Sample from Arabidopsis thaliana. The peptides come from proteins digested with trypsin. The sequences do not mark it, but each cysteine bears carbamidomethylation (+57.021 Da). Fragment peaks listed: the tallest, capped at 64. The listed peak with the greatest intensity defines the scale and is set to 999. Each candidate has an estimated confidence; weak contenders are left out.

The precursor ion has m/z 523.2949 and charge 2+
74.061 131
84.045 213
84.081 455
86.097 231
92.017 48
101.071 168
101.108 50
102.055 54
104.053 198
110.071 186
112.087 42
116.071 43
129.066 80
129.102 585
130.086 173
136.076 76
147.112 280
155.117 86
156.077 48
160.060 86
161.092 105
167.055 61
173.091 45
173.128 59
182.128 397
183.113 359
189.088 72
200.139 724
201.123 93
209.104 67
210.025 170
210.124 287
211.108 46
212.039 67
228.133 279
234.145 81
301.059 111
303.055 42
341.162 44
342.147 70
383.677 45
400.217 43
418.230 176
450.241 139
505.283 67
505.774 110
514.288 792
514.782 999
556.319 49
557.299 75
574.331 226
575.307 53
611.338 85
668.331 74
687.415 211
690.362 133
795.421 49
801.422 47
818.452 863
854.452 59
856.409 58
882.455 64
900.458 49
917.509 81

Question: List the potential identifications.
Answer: QVMIRPSSK
ID confidence: 99%
Other possibilities: none in contention

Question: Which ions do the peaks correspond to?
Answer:
Q-NH3 immonium: 84.045
K-NH3 immonium: 84.081
L/I immonium: 86.097
a1: 101.071
K immonium: 101.108
M immonium: 104.053
R-NH3 immonium: 112.087
y1-H2O: 129.102
y1-NH3: 130.086
y1: 147.112
a2: 200.139
b2-H2O: 210.124
b2-NH3: 211.108
b2: 228.133
y2: 234.145
b3-H2O: 341.162
b3-NH3: 342.147
y4-H2O: 400.217
y4: 418.230
b8²⁺: 450.241
precursor-H2O²⁺: 514.288
precursor-NH3²⁺: 514.782
y5-H2O: 556.319
y5-NH3: 557.299
y5: 574.331
b5-NH3: 611.338
y6: 687.415
b7-NH3: 795.421
y7-NH3: 801.422
y7: 818.452
b8-NH3: 882.455
y8: 917.509